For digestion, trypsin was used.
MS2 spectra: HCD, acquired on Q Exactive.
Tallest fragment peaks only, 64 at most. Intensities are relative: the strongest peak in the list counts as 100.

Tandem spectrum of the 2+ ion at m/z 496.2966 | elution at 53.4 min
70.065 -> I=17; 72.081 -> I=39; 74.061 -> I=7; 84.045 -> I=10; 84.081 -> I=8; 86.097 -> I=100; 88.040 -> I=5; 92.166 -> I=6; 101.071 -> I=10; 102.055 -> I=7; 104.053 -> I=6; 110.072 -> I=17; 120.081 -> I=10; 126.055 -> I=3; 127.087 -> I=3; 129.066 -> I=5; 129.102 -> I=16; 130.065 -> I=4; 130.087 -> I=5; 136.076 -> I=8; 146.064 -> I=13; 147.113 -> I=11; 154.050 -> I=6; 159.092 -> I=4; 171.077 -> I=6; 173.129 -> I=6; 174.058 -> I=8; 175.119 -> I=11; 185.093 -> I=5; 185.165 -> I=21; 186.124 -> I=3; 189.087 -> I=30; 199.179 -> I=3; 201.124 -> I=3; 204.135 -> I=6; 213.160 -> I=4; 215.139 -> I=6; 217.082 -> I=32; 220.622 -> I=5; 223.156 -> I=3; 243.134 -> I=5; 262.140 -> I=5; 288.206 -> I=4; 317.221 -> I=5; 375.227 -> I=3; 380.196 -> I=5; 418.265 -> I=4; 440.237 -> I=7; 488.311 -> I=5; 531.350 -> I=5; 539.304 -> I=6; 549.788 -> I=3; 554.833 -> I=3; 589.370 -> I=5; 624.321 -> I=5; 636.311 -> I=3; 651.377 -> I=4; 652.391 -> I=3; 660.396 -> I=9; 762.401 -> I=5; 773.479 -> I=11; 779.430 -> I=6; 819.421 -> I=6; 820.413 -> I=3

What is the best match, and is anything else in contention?
VIQYLLDK, probability 0.99

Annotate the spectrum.
| m/z | ion |
|---|---|
| 72.081 | immonium V |
| 84.045 | immonium Q-17 |
| 84.081 | immonium K-17 |
| 86.097 | immonium L/I |
| 88.040 | immonium D |
| 101.071 | immonium Q |
| 129.102 | y1-18 |
| 130.087 | y1-17 |
| 136.076 | immonium Y |
| 147.113 | y1 |
| 185.165 | a2 |
| 213.160 | b2 |
| 262.140 | y2 |
| 375.227 | y3 |
| 488.311 | y4 |
| 651.377 | y5 |
| 762.401 | y6-17 |
| 779.430 | y6 |
Likely interfering peptide: SELELTLGK, 2+, precursor 495.28. Ions: y2 204.135, b2 217.082, y3 317.221, y4 418.265, y5 531.350, y6 660.396, y7 773.479